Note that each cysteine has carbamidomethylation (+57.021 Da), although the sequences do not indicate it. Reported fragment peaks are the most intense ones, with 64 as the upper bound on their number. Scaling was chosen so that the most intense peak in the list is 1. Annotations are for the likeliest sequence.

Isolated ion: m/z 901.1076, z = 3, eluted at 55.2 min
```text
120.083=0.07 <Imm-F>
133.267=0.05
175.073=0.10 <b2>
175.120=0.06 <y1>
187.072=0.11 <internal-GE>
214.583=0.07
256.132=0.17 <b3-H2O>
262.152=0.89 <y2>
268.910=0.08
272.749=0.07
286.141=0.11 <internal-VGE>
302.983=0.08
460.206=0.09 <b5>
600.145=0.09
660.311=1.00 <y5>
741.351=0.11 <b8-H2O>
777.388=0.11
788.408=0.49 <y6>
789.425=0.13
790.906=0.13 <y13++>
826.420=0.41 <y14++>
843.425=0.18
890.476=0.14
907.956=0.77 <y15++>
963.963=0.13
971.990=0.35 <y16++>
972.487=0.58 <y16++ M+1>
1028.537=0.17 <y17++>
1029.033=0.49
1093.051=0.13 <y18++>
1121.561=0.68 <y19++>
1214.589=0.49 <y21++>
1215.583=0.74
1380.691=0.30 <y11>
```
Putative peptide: SSVGEGELQYASLSFQMVKPWDSR
Confidence: high
PTMs: none | Theoretical neutral mass: 2700.2854 Da | Matched intensity: 76% | Backbone bonds with an ion: 14 of 23 | From protein: Sialic acid-binding Ig-like lectin 9 (SIGLEC9, Q9Y336) | Order not shown by the fragments: G4-E5, S12-L13, S14-V18, P20-D22

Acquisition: The sample comes from Homo sapiens. Protease used: trypsin. Tandem mass spectra were obtained by HCD.